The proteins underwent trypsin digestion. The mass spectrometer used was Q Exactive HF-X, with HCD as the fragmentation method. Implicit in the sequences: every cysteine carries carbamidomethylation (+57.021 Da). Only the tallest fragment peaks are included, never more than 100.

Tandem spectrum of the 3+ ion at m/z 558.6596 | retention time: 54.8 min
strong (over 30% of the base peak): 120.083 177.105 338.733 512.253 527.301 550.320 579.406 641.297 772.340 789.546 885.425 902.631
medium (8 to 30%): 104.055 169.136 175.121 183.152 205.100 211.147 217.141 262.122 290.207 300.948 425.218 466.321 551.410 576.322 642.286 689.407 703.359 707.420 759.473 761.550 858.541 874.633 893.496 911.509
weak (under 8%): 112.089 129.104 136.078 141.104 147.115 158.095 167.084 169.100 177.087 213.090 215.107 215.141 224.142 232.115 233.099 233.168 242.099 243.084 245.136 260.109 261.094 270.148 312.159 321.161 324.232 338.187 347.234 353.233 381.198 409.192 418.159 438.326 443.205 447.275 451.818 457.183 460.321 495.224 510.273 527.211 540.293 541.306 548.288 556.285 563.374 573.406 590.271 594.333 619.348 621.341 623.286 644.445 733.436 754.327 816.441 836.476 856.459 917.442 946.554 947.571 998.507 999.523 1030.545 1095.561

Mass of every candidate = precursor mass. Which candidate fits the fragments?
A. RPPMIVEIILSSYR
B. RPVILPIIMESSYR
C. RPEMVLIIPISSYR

Option: B; peptide: RPVILPIIMESSYR.

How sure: 99%
Annotation: 104.055 -> imm. M, 112.089 -> imm. R-NH3, 136.078 -> imm. Y, 158.095 -> y1-NH3, 175.121 -> y1, 183.152 -> internal LP-CO, 211.147 -> internal LP, 217.141 -> internal IM-CO, 233.099 -> internal ME-CO, 243.084 -> internal ME-H2O, 245.136 -> internal IM, 261.094 -> internal ME, 290.207 -> b5++, 321.161 -> y2-NH3, 324.232 -> internal ILP, 338.187 -> y2, 338.733 -> b6++, 353.233 -> b3, 425.218 -> y3, 438.326 -> a4, 451.818 -> b8++, 466.321 -> b4, 495.224 -> y4-NH3, 512.253 -> y4, 548.288 -> y9++, 551.410 -> a5, 579.406 -> b5, 623.286 -> y5-H2O, 641.297 -> y5, 754.327 -> y6-H2O, 761.550 -> a7, 772.340 -> y6, 789.546 -> b7, 874.633 -> a8, 885.425 -> y7, 902.631 -> b8, 998.507 -> y8, 1095.561 -> y9